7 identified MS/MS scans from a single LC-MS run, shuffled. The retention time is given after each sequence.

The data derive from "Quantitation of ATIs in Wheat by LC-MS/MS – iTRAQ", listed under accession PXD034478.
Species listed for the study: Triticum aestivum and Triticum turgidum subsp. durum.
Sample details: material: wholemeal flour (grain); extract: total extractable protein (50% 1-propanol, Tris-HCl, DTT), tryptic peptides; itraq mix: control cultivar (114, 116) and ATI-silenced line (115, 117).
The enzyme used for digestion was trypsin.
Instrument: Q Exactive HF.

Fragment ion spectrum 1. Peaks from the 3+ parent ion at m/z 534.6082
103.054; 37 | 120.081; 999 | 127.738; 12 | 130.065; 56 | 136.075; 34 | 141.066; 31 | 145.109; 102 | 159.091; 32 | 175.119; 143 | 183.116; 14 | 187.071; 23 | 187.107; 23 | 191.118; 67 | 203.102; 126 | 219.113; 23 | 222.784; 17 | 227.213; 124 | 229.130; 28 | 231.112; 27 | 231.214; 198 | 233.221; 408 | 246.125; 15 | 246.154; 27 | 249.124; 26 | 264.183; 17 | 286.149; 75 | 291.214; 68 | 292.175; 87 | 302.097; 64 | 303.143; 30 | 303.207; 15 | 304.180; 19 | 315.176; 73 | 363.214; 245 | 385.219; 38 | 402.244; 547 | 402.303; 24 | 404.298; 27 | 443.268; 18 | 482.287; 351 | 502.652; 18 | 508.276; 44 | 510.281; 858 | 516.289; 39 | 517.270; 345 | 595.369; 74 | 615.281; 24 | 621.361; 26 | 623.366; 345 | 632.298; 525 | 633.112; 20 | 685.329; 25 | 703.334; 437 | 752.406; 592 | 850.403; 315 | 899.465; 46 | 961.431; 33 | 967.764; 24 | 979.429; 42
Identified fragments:
mz,ion
120.081,F immonium
145.109,intact tag
175.119,y1
187.071,int AD
191.118,int AF-CO
219.113,int AF
229.130,y2-NH3
246.154,y2
264.183,a1
286.149,y3-NH3
292.175,b1
302.097,int ADD
363.214,b2
385.219,y4-NH3
402.244,y4
482.287,a3
510.281,b3
517.270,y5
595.369,a4
623.366,b4
632.298,y6
685.329,y7-H2O
703.334,y7
752.406,b5
850.403,y8
899.465,b6
961.431,y9-H2O
Rank 1: [iTRAQ4plex]-FAFIEFADDVGAR
How sure: 0.99
Recorded at 72.1 min

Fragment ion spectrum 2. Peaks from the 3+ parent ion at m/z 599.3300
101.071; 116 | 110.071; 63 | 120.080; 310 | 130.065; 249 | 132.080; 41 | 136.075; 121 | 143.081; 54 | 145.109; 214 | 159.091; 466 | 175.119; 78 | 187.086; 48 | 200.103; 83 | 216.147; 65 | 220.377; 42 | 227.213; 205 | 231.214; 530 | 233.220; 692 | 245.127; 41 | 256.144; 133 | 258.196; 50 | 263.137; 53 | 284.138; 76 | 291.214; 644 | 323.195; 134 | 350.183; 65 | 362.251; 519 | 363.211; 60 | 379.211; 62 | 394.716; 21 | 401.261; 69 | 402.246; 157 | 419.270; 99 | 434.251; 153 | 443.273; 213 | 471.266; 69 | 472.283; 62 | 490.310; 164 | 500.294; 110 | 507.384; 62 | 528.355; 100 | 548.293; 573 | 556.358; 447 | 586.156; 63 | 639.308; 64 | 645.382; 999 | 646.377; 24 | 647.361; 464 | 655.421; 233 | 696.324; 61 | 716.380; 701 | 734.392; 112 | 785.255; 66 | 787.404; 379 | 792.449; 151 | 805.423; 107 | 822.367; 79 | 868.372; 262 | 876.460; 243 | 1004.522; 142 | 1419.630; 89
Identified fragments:
mz,ion
101.071,Q immonium
120.080,F immonium
143.081,int AA
145.109,intact tag
159.091,W immonium
200.103,int AQ
216.147,b1
245.127,int FP
256.144,int PW-CO
284.138,int PW
291.214,y1
323.195,y4++
362.251,y2
363.211,b2
434.251,b3
548.293,b4
645.382,y4
647.361,b5
716.380,b6-H2O
734.392,b6
792.449,y5
805.423,b7
876.460,b8
1004.522,b9
Rank 1: [iTRAQ4plex]-AFANVSAAQFPWAK[iTRAQ4plex]
How sure: 0.99
Recorded at 59.1 min

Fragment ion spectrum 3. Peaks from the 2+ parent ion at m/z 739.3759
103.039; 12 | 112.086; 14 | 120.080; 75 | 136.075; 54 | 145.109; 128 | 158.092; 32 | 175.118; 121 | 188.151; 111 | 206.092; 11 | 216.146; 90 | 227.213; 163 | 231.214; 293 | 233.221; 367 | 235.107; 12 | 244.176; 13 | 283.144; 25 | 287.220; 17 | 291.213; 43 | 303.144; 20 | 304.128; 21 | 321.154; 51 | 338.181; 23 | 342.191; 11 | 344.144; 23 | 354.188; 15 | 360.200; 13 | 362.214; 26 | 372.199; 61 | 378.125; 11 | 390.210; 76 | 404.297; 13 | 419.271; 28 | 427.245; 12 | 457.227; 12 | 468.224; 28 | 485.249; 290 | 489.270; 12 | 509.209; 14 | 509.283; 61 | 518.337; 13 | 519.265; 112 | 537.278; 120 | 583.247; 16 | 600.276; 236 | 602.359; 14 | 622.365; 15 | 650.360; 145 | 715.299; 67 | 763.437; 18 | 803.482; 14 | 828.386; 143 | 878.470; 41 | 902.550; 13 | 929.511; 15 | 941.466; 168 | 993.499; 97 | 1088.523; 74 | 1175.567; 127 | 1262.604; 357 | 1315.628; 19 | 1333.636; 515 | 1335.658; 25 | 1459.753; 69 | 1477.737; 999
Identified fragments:
mz,ion
112.086,R-NH3 immonium
120.080,F immonium
136.075,Y immonium
145.109,intact tag
158.092,y1-NH3
175.118,y1
188.151,a1
216.146,b1
235.107,int SF
321.154,y2-NH3
338.181,y2
344.144,int LDD
362.214,a3
372.199,b3-H2O
378.125,int DDF
390.210,b3
457.227,int LLDD
468.224,y3-NH3
485.249,y3
489.270,int FLLD
509.283,a4
519.265,b4-H2O
537.278,b4
583.247,y4-NH3
600.276,y4
622.365,a5
650.360,b5
715.299,y5
763.437,b6
828.386,y6
878.470,b7
941.466,y7
993.499,b8
1175.567,y9
1262.604,y10
1477.737,parent
Rank 1: [iTRAQ4plex]-ASSFLLDDFYR
How sure: 0.99
Recorded at 63.7 min

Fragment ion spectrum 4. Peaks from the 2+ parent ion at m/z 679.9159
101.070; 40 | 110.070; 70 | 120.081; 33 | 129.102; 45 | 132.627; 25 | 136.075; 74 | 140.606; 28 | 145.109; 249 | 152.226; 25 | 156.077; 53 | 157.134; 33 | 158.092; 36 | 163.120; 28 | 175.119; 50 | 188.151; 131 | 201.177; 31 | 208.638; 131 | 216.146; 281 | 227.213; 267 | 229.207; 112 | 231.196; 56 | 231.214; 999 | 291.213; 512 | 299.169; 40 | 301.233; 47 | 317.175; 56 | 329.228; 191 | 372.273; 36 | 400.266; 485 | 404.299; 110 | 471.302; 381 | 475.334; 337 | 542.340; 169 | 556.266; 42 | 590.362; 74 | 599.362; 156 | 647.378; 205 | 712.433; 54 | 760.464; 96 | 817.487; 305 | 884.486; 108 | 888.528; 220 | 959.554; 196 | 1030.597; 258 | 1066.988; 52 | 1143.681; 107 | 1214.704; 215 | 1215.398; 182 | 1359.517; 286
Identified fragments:
mz,ion
145.109,intact tag
188.151,a1
216.146,b1
291.213,y1
299.169,int AGLG
301.233,a2
329.228,b2
372.273,a3
400.266,b3
404.299,y2
471.302,b4
475.334,y3
542.340,b5
590.362,y4
599.362,b6
647.378,y5
760.464,y6
817.487,y7
884.486,b9
888.528,y8
959.554,y9
1030.597,y10
1143.681,y11
Rank 1: [iTRAQ4plex]-ALAAAGLGDAIK[iTRAQ4plex]
How sure: 0.99
Recorded at 37.8 min

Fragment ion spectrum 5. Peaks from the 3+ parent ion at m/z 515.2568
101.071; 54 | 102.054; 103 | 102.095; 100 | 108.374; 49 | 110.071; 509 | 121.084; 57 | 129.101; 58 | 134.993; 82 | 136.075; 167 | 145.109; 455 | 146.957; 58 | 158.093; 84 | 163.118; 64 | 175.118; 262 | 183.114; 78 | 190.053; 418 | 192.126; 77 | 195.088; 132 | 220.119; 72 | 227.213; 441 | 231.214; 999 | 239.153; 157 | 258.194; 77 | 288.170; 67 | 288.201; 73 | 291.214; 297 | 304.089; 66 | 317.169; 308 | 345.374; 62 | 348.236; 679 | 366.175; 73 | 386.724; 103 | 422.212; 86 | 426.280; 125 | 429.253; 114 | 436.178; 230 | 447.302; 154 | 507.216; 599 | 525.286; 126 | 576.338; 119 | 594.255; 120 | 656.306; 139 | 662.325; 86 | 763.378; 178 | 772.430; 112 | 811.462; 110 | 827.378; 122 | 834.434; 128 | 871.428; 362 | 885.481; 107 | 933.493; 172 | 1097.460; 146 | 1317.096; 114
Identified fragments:
mz,ion
102.054,E immonium
110.071,H immonium
145.109,intact tag
190.053,b1
291.214,y1
348.236,y2
366.175,int HVE
422.212,int NLGH
447.302,y3
576.338,y4
834.434,y6
933.493,y7
1097.460,b9
Rank 1: [Acetyl]-M[Oxidation]NLGHVEEEVGK[iTRAQ4plex]
How sure: 0.99
Recorded at 30.2 min

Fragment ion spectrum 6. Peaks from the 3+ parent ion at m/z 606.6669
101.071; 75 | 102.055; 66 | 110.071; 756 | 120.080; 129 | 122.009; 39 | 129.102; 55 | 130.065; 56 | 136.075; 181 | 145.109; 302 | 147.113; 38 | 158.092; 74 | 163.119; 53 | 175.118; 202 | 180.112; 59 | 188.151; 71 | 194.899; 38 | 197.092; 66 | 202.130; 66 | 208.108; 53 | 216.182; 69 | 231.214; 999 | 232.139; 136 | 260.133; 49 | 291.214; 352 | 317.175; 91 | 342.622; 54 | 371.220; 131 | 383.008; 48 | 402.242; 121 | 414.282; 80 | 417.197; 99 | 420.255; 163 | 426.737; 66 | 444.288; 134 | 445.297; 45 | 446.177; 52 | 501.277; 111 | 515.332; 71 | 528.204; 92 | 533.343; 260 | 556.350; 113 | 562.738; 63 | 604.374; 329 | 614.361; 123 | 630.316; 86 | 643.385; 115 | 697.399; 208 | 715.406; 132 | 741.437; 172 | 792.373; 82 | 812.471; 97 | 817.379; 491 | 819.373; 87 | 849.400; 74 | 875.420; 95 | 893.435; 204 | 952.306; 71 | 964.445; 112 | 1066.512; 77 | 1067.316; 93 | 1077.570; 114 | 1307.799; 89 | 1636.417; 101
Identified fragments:
mz,ion
101.071,Q immonium
102.055,E immonium
110.071,H immonium
145.109,intact tag
291.214,y1
371.220,y5++
402.242,y2-H2O
414.282,b3
420.255,y2
515.332,b4
533.343,y3
604.374,y4
643.385,b5
741.437,y5
792.373,b6
812.471,y6
875.420,b7-H2O
893.435,b7
1077.570,b9
Rank 1: [iTRAQ4plex]-LGVTQC[Methylthio]TIAHALEK[iTRAQ4plex]
How sure: 0.99
Recorded at 49.5 min

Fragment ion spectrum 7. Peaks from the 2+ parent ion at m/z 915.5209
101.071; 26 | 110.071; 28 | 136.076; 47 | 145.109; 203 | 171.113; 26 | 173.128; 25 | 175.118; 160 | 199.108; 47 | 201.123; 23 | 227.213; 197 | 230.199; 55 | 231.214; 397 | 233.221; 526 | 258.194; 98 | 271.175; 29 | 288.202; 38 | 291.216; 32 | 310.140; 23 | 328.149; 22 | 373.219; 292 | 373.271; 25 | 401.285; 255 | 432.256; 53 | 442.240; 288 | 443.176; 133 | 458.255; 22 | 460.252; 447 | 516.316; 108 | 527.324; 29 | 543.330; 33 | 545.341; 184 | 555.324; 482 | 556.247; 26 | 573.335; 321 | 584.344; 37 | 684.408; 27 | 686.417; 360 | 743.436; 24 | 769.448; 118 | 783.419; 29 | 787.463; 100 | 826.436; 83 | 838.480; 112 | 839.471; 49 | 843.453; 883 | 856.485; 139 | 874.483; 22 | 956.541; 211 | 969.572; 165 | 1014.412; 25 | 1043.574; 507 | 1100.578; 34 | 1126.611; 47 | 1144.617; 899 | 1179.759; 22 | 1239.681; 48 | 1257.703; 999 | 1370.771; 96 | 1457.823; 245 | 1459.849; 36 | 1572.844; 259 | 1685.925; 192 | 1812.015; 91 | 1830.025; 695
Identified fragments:
mz,ion
145.109,intact tag
171.113,int PT-CO
173.128,int SI-CO
175.118,y1
199.108,int PT
201.123,int SI
230.199,a1
258.194,b1
271.175,y2-NH3
288.202,y2
310.140,int PTE-H2O
328.149,int PTE
373.219,b2
401.285,y3
432.256,a3
442.240,b3-H2O
443.176,int PTED
460.252,b3
516.316,y4
545.341,a4
555.324,b4-H2O
573.335,b4
686.417,b5
769.448,b6-H2O
787.463,b6
826.436,y7-NH3
843.453,y7
856.485,b7-H2O
956.541,y8
969.572,b8-H2O
1043.574,y9
1126.611,y10-H2O
1144.617,y10
1239.681,y11-H2O
1257.703,y11
1370.771,y12
1457.823,y13
1572.844,y14
1830.025,parent
Rank 1: [iTRAQ4plex]-LDSILTSIPTEDILR
How sure: 0.99
Recorded at 74.0 min